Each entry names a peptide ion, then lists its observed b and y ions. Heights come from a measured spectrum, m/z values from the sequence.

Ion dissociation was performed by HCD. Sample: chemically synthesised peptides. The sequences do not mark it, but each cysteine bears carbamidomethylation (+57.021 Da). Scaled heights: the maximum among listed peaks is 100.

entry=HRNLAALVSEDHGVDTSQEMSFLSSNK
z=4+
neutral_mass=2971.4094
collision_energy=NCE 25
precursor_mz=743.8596
|idx|m/z|intensité (%)|attribution|
|-----|-----|-----|-----|
|1|1030.493|100|b19++|
|2|782.404|68|y7|
|3|901.943|42|b17++|
|4|435.220|40|y4|
|5|965.972|37|b18++|
|6|548.304|36|y5|
|7|913.445|36|y8|
|8|1042.487|33|y9|
|9|858.427|31|b16++|
|10|388.730|29|b7++|
|11|695.372|26|y6|
|12|750.389|26|b14++|
|13|687.331|25|b19+++|
|14|438.264|22|b8++|
|15|807.903|19|b15++|
|16|572.620|17|b16+++|
|17|348.188|15|y3|
|18|760.022|15|b21+++|
|19|644.317|14|b18+++|
|20|601.631|11|b17+++|
|21|332.188|10|b6++|
|22|1213.064|9|b22++|
|23|776.453|8|b7|
|24|1049.455|8|y19++|
|25|147.113|7|y1|
|26|261.156|7|y2|
|27|481.780|7|b9++|
|28|296.669|6|b5++|
|29|663.369|6|b6|
|30|672.344|5|b12++|

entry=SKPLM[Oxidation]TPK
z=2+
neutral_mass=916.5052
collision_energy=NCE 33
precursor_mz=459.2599
|idx|m/z|intensité (%)|attribution|
|-----|-----|-----|-----|
|1|702.385|100|y6|
|2|351.696|28|y6++|
|3|216.134|22|b2|
|4|244.166|9|y2|
|5|605.333|9|y5|
|6|492.249|7|y4|
|7|345.213|6|y3|
|8|147.113|5|y1|
|9|415.744|2|y7++|

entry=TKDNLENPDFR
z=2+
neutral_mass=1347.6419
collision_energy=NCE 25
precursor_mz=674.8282
|idx|m/z|intensité (%)|attribution|
|-----|-----|-----|-----|
|1|322.187|100|y2|
|2|1119.506|76|y9|
|3|1027.469|62|b9|
|4|777.353|41|y6|
|5|648.310|30|y5|
|6|230.150|29|b2|
|7|534.267|28|y4|
|8|1004.480|21|y8|
|9|624.304|15|y10++|
|10|345.177|14|b3|
|11|815.389|14|b7|
|12|572.304|13|b5|
|13|890.437|13|y7|
|14|701.346|11|b6|
|15|175.119|5|y1|
|16|459.220|4|b4|
|17|437.214|2|y3|
|18|1174.537|1|b10|

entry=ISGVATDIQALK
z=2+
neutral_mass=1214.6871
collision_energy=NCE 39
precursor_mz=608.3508
|idx|m/z|intensité (%)|attribution|
|-----|-----|-----|-----|
|1|859.488|100|y8|
|2|201.123|73|b2|
|3|331.234|56|y3|
|4|572.377|56|y5|
|5|788.451|56|y7|
|6|459.293|55|y4|
|7|258.145|41|b3|
|8|1102.610|34|y11|
|9|687.404|31|y6|
|10|1015.578|31|y10|
|11|147.113|30|y1|
|12|260.197|24|y2|
|13|644.325|10|b7|
|14|958.557|7|y9|
|15|357.213|4|b4|
|16|757.409|3|b8|

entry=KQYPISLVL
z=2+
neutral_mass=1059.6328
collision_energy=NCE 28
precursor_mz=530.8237
|idx|m/z|intensité (%)|attribution|
|-----|-----|-----|-----|
|1|830.477|100|b7|
|2|717.393|32|b6|
|3|929.545|25|b8|
|4|231.170|21|y2|
|5|132.102|19|y1|
|6|359.200|6|b6++|
|7|420.224|6|b3|
|8|630.361|6|b5|
|9|415.742|5|b7++|
|10|465.276|2|b8++|
|11|517.277|2|b4|
|12|641.423|2|y6|

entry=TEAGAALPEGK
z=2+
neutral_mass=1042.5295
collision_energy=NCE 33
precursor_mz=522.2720
|idx|m/z|intensité (%)|attribution|
|-----|-----|-----|-----|
|1|430.230|100|y4|
|2|231.098|71|b2|
|3|813.446|42|y9|
|4|742.409|21|y8|
|5|204.134|15|y2|
|6|614.351|14|y6|
|7|543.314|12|y5|
|8|302.135|11|b3|
|9|685.388|6|y7|
|10|333.177|2|y3|
|11|359.156|2|b4|
|12|501.230|1|b6|
|13|942.489|1|y10|

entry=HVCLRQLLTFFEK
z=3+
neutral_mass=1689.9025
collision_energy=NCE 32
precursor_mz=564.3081
|idx|m/z|intensité (%)|attribution|
|-----|-----|-----|-----|
|1|727.895|100|y11++|
|2|561.316|98|b9++|
|3|777.429|80|y12++|
|4|147.113|73|y1|
|5|634.850|65|b10++|
|6|237.135|47|b2|
|7|510.792|40|b8++|
|8|276.155|31|y2|
|9|708.384|25|b11++|
|10|423.224|24|y3|
|11|772.906|24|b12++|
|12|454.250|20|b7++|
|13|397.708|14|b6++|
|14|784.424|14|y6|
|15|570.292|11|y4|

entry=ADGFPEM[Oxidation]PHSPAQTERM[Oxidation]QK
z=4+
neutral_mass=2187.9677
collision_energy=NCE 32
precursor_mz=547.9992
|idx|m/z|intensité (%)|attribution|
|-----|-----|-----|-----|
|1|600.279|100|y15+++|
|2|713.349|43|y12++|
|3|187.071|22|b2|
|4|244.093|21|b3|
|5|899.914|20|y15++|
|6|596.293|14|y10++|
|7|664.822|14|y11++|
|8|552.777|12|y9++|
|9|786.867|11|y13++|
|10|524.913|9|y13+++|
|11|649.301|9|y16+++|
|12|1104.547|9|y9|
|13|851.388|8|y14++|
|14|147.113|6|y1|
|15|808.398|6|y6|
|16|443.551|5|y11+++|
|17|567.928|5|y14+++|
|18|1191.579|5|y10|
|19|504.251|3|y8++|
|20|707.350|3|y5|
|21|1425.690|3|y12|
|22|289.658|2|y4++|
|23|391.161|2|b4|
|24|468.732|2|y7++|
|25|475.902|2|y12+++|
|26|578.308|2|y4|
|27|668.309|2|y17+++|
|28|936.457|2|y7|
|29|1007.494|2|y8|

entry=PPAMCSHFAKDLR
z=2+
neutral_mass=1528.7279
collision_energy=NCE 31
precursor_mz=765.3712
|idx|m/z|intensité (%)|attribution|
|-----|-----|-----|-----|
|1|288.203|100|y2|
|2|716.845|71|y12++|
|3|1242.539|30|b11|
|4|1133.552|11|y9|
|5|175.119|10|y1|
|6|973.521|9|y8|
|7|1335.630|9|y11|
|8|632.800|8|y10++|
|9|749.430|8|y6|
|10|1432.682|8|y12|
|11|602.362|7|y5|
|12|1264.593|7|y10|
|13|668.318|6|y11++|
|14|886.489|6|y7|
|15|195.113|5|b2|
|16|266.150|5|b3|
|17|397.190|5|b4|
|18|1127.512|5|b10|
|19|403.230|4|y3|
|20|557.221|4|b5|
|21|928.380|4|b8|
|22|531.325|3|y4|
|23|781.312|3|b7|
|24|999.418|3|b9|
|25|567.280|2|y9++|
|26|621.773|2|b11++|
|27|644.253|2|b6|
|28|1355.624|2|b12|
|29|678.315|1|b12++|

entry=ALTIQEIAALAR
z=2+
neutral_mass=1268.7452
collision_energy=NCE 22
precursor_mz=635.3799
|idx|m/z|intensité (%)|attribution|
|-----|-----|-----|-----|
|1|871.500|100|y8|
|2|543.319|52|y10++|
|3|743.441|50|y7|
|4|286.176|34|b3|
|5|501.314|34|y5|
|6|614.398|31|y6|
|7|1085.631|31|y10|
|8|430.277|28|y4|
|9|984.584|27|y9|
|10|246.156|20|y2|
|11|185.128|18|b2|
|12|399.260|18|b4|
|13|436.253|16|y8++|
|14|492.795|16|y9++|
|15|656.361|16|b6|
|16|359.240|15|y3|
|17|527.319|12|b5|
|18|840.483|11|b8|
|19|911.520|11|b9|
|20|769.445|10|b7|
|21|175.119|8|y1|
|22|1024.604|7|b10|
|23|599.861|5|y11++|
|24|1095.641|3|b11|

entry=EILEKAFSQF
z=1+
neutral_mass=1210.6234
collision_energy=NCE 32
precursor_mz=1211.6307
|idx|m/z|intensité (%)|attribution|
|-----|-----|-----|-----|
|1|684.393|100|b6|
|2|243.134|74|b2|
|3|831.461|38|b7|
|4|485.261|36|b4|
|5|727.377|34|y6|
|6|356.218|33|b3|
|7|613.356|21|b5|
|8|856.420|14|y7|
|9|918.493|11|b8|
|10|969.504|9|y8|
|11|1046.552|9|b9|
|12|294.145|4|y2|
|13|528.245|4|y4|
|14|381.177|3|y3|
|15|599.282|2|y5|

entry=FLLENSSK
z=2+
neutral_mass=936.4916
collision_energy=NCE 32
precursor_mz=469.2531
|idx|m/z|intensité (%)|attribution|
|-----|-----|-----|-----|
|1|677.346|100|y6|
|2|564.262|25|y5|
|3|790.430|22|y7|
|4|261.160|18|b2|
|5|435.220|18|y4|
|6|321.177|9|y3|
|7|234.145|5|y2|
|8|147.113|2|y1|
|9|339.177|1|y6++|